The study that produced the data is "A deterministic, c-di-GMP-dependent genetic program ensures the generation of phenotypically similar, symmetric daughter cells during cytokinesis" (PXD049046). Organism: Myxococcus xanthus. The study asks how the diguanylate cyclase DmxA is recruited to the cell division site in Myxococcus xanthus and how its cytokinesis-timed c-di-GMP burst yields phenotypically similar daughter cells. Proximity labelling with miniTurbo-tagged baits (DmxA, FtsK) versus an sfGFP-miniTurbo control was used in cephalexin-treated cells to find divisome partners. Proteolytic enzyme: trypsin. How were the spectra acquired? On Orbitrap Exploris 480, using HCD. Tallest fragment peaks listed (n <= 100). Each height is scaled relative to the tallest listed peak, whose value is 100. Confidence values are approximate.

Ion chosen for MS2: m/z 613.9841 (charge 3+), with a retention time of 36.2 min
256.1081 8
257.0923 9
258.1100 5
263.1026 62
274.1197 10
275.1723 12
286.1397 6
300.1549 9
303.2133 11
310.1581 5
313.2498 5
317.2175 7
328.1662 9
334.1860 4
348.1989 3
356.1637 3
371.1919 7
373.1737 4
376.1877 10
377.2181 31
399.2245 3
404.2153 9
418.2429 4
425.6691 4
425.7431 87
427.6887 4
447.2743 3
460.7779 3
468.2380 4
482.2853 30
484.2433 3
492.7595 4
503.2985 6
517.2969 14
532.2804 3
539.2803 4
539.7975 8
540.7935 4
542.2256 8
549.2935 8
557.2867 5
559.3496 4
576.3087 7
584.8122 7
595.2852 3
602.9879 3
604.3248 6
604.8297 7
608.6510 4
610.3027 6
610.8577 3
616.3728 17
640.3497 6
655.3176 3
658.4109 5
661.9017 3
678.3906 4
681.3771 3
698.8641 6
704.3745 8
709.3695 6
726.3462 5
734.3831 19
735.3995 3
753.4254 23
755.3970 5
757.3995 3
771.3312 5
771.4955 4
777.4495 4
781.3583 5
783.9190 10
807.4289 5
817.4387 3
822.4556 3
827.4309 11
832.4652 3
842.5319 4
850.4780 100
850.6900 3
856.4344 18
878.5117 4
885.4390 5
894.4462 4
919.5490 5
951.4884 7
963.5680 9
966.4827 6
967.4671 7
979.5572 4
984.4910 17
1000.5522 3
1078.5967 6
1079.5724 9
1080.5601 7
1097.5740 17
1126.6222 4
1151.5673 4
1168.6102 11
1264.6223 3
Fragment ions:
734.3831 → y13²⁺
856.4344 → y7
1097.5740 → y9
984.4910 → y8
827.4309 → y15²⁺
1168.6102 → y10
783.9190 → y14²⁺
274.1197 → b2
1079.5724 → y9-H2O
300.1549 → internal ADL
256.1081 → b2-H2O
549.2935 → y9²⁺
371.1919 → internal ADLA
967.4671 → y8-NH3
584.8122 → y10²⁺
317.2175 → y3
1080.5601 → y9-NH3
698.8641 → y12²⁺
640.3497 → y5
503.2985 → y4
286.1397 → internal VAD
966.4827 → y8-H2O
755.3970 → y6
1151.5673 → y10-NH3
373.1737 → internal SVAD
484.2433 → y8-NH3²⁺
399.2245 → internal VADL
Candidate peptides:
- WSVADLALQTDHWLGK, secure
Modified residues: none; Chemical formula: C85H126N22O24; Calculated mass: 1838.9315 Da; Precursor error: -0.6 ppm; Matched intensity: 25%; Bonds covered: 12 of 15; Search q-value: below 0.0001; Taxon: Myxococcus xanthus; Residues the ladder does not order: D5-L6, L14-K16